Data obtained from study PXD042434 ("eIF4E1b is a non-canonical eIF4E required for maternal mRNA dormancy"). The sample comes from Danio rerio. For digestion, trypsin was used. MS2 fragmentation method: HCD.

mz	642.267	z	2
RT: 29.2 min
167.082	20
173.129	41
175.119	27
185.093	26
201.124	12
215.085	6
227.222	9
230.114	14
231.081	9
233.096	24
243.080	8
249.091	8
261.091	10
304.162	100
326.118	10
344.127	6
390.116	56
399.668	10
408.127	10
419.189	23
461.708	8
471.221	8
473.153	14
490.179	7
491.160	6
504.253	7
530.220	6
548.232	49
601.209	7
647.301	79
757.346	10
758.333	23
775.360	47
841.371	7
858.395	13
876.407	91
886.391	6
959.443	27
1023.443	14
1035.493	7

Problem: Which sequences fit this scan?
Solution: EMM(ox)TQVEDER
Confidence: firm, 99%

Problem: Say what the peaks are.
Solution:
304.162	y2+
876.407	y7+
647.301	y5+
390.116	b3-H2O+
548.232	y4+
775.360	y6+
175.119	y1+
959.443	y8-CH4SO+
233.096	a2+
758.333	y6-NH3+
419.189	y3+
230.114	int TQ
1023.443	y8+
858.395	y7-H2O+
261.091	b2+
757.346	y6-H2O+
408.127	b3+
231.081	int M(ox)T-H2O
249.091	int M(ox)T
243.080	b2-H2O+
491.160	b4-H2O+
530.220	y4-H2O+
344.127	b3-CH4SO+